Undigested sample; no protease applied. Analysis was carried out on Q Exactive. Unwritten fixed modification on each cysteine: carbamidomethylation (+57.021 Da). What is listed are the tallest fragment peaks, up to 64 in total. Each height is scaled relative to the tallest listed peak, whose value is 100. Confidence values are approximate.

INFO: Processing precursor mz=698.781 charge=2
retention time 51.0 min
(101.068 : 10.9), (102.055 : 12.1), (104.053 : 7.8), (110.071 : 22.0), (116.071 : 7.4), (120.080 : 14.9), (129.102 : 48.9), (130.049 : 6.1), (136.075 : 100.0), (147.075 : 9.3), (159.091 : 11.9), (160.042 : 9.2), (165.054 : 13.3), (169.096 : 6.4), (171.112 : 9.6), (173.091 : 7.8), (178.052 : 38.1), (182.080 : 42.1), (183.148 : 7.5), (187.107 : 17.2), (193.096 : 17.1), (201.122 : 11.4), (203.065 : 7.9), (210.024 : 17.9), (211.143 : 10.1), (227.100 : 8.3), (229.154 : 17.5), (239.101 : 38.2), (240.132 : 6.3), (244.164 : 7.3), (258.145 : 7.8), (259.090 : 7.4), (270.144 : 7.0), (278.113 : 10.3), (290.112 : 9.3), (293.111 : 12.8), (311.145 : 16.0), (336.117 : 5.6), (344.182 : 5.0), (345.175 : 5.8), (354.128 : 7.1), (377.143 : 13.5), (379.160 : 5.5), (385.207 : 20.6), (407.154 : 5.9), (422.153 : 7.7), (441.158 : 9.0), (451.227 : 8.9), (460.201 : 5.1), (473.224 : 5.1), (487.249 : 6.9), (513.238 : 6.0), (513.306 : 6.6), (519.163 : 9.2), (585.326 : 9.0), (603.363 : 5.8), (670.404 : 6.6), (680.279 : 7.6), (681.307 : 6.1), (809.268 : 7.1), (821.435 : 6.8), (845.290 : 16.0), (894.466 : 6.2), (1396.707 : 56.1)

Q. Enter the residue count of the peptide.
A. Number of residues: 13.

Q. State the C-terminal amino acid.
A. Y, tyrosine.

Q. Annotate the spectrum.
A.
* 102.055 = immonium E
* 136.075 = immonium Y
* 182.080 = y1
* 239.101 = y2
* 240.132 = internal SGL-H2O
* 258.145 = internal SGL
* 278.113 = b3
* 336.117 = y3-H2O
* 345.175 = internal SGLS
* 354.128 = y3
* 379.160 = a4
* 407.154 = b4
* 422.153 = internal YEE
* 441.158 = y4
* 680.279 = y7-H2O

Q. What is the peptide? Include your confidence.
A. GGYEEYSGLSDGY, probability 99%

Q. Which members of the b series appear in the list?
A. b3 and b4.

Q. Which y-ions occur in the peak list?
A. y1, y2, y3 and y4.

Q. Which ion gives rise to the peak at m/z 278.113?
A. The m/z 278.113 peak is b3, meaning the first 3 residues (GGY), charge 1+.

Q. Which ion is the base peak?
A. It is immonium Y at m/z 136.075: the immonium ion of tyrosine.